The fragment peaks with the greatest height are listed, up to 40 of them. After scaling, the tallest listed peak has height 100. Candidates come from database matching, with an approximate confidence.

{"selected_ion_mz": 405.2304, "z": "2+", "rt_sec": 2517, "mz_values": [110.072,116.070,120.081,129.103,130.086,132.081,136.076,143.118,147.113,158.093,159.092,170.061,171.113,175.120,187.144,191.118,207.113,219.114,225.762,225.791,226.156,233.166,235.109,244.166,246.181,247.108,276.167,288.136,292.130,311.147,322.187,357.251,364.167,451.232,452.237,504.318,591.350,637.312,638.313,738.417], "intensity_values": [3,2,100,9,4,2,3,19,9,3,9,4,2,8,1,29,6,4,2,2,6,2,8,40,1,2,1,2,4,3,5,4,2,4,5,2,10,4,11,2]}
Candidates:
1. AFSFLPK (confident)
Modified residues: none; Elemental formula: C41H60N8O9; Theoretical neutral mass: 808.4483 Da; Share of listed intensity explained: 69%; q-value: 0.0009; Precursor neutral mass: 808.446 Da; Residues whose order the peaks leave open: none
Fragment ions:
120.081  imm. F
129.103  y1-18
130.086  y1-17
147.113  y1
191.118  a2
207.113  int. FS-28
219.114  b2
226.156  y2-18
235.109  int. FS
244.166  y2
288.136  b3-18
357.251  y3
504.318  y4
591.350  y5
738.417  y6

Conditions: The peptides come from proteins digested with trypsin. MS2 fragmentation method: HCD.